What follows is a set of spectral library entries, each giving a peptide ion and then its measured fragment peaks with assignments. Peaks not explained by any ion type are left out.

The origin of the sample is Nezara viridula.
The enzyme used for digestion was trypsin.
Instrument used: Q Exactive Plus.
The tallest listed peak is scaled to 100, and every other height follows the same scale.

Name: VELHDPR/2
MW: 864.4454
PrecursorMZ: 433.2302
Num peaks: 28
70.066 5 immonium P
72.082 16 immonium V
86.097 10 immonium L/I
88.040 1 immonium D
102.055 2 immonium E
110.072 9 immonium H
112.087 2 immonium R-NH3
175.119 12 y1
201.124 9 a2
223.156 2 internal LH-CO
229.119 13 b2
251.151 4 internal LH
253.093 14 internal HD
254.162 2 y2-H2O
255.146 3 y2-NH3
262.633 4 y4^2+
272.172 100 y2
319.175 4 y5^2+
366.177 15 internal LHD
374.690 2 y6-H2O^2+
383.696 1 y6^2+
451.269 2 a4
479.261 2 b4
495.220 4 internal ELHD
524.261 3 y4
594.289 17 b5
637.342 5 y5
766.381 1 y6
Certainty: 99%

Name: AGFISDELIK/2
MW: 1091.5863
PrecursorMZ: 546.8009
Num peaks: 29
84.045 2 immonium E-H2O
84.081 3 immonium K-NH3
86.097 33 immonium L/I
101.071 5 a2
120.081 100 immonium F
129.066 5 b2
129.102 5 y1-H2O
130.086 4 y1-NH3
147.113 9 y1
173.128 2 internal IS-CO
177.102 5 internal GF-CO
201.123 2 internal IS
203.066 2 internal SD
205.097 4 internal GF
233.164 19 internal FI-CO
243.133 1 internal EL
260.196 8 y2
261.159 5 internal FI
276.134 27 b3
332.108 9 internal SDE
358.160 3 internal DEL
373.280 3 y3
445.192 14 internal ISDE
502.323 6 y4
617.348 5 y5
704.381 61 y6
817.465 31 y7
964.531 3 y8
1021.555 4 y9
Certainty: 99%